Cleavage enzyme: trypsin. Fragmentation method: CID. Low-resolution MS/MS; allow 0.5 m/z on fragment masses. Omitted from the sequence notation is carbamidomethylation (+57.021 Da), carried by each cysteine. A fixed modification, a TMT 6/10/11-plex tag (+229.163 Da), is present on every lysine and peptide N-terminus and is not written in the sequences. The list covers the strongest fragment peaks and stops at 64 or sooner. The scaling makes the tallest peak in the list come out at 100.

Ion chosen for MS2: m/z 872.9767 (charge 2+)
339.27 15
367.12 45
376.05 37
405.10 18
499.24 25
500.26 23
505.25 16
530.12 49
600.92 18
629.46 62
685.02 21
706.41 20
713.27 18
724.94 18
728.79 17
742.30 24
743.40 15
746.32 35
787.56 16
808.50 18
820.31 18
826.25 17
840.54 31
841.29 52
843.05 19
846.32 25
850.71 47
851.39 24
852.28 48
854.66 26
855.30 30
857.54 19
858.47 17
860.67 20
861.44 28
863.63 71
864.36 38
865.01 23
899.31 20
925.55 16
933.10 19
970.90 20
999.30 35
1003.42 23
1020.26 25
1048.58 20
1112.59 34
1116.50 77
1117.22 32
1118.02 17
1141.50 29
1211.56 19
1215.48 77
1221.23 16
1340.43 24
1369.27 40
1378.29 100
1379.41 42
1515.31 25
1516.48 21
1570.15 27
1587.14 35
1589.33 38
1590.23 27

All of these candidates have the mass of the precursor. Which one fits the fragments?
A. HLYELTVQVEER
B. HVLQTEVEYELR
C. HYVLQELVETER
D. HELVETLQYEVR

Which one? C, HYVLQELVETER.

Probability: 0.99
Peak labels:
| m/z | ion |
|---|---|
| 339.27 | a1 |
| 367.12 | b1 |
| 405.10 | y3 |
| 530.12 | b2 |
| 629.46 | b3 |
| 742.30 | b4 |
| 746.32 | y6 |
| 852.28 | b5-H2O |
| 863.63 | precursor-H2O++ |
| 999.30 | b6 |
| 1003.42 | y8 |
| 1112.59 | b7 |
| 1116.50 | y9 |
| 1211.56 | b8 |
| 1215.48 | y10 |
| 1378.29 | y11 |
| 1379.41 | y11 13C |